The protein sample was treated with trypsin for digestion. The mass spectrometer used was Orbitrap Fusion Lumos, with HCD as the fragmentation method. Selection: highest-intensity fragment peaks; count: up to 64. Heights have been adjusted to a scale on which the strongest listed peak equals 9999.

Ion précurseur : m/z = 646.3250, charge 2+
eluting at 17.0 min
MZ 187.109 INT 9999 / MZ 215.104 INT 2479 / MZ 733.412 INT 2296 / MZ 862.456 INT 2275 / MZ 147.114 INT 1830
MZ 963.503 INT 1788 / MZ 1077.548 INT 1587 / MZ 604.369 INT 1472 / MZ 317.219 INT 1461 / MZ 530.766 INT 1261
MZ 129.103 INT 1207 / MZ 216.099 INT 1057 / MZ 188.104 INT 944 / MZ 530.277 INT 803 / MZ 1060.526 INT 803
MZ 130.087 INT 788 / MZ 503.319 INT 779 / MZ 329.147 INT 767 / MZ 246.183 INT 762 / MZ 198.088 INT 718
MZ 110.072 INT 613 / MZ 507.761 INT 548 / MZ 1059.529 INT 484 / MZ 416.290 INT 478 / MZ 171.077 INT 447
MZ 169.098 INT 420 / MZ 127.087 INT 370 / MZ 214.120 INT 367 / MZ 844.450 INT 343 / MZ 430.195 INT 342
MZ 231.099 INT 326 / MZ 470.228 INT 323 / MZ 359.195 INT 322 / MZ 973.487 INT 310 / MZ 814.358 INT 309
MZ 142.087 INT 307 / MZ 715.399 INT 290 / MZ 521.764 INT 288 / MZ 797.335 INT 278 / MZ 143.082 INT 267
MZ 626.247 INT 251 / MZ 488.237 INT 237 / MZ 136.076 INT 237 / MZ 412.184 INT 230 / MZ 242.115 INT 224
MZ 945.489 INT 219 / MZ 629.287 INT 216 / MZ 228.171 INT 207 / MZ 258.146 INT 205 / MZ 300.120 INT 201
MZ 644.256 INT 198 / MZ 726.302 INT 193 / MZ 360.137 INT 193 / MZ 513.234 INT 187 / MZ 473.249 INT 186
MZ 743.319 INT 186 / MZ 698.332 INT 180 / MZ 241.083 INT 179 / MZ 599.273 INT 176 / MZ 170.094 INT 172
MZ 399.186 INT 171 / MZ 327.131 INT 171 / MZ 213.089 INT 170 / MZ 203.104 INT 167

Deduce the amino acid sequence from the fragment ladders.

Neutral mass 1290.635 Da (precursor m/z 646.3250, 2+).

The y series is read from the C-terminus and starts from water plus a proton (19.018):
y1 147.114: +128.096 = K
y2 246.183: +99.069 = V
y3 317.219: +71.036 = A
y4 416.290: +99.071 = V
y5 503.319: +87.029 = S
y6 604.369: +101.050 = T
y7 733.412: +129.043 = E
y8 862.456: +129.044 = E
y9 963.503: +101.047 = T
y10 1077.548: +114.045 = N
Subtract the last y ion from the whole peptide (MH+): 214.09 = a gap (could be D + V, in either order)

Series: b; read from: N-terminus; start: a proton (1.007):
b2 215.104: +214.097 = a gap (could be D + V, in either order)
b3 329.147: +114.043 = N
b4 430.195: +101.048 = T

That gives [gap 214.097]NTEETSVAVK; these steps do not settle the rest.

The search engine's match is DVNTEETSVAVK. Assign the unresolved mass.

Gap 214.097 -> DV (214.095)
The peptide's calculated mass is 1290.630 Da.

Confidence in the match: very high, 99%
Peak labels:
a2	187.109
b2	215.104
y7	733.412
y8	862.456
y1	147.114
y9	963.503
y10	1077.548
y6	604.369
y3	317.219
y10-NH3 2+	530.766
y1-H2O	129.103
internal NT	216.099
internal NT-CO	188.104
y10-H2O 2+	530.277
y10-NH3	1060.526
y1-NH3	130.087
y5	503.319
b3	329.147
y2	246.183
internal NT-H2O	198.088
y10-H2O	1059.529
y4	416.290
internal VN	214.120
y8-H2O	844.450
b4	430.195
internal TE	231.099
internal TSVA	359.195
y7-H2O	715.399
b4-H2O	412.184
y9-H2O	945.489
y2-H2O	228.171
internal SVA	258.146
y9-H2O 2+	473.249
internal TE-H2O	213.089
internal TE-CO	203.104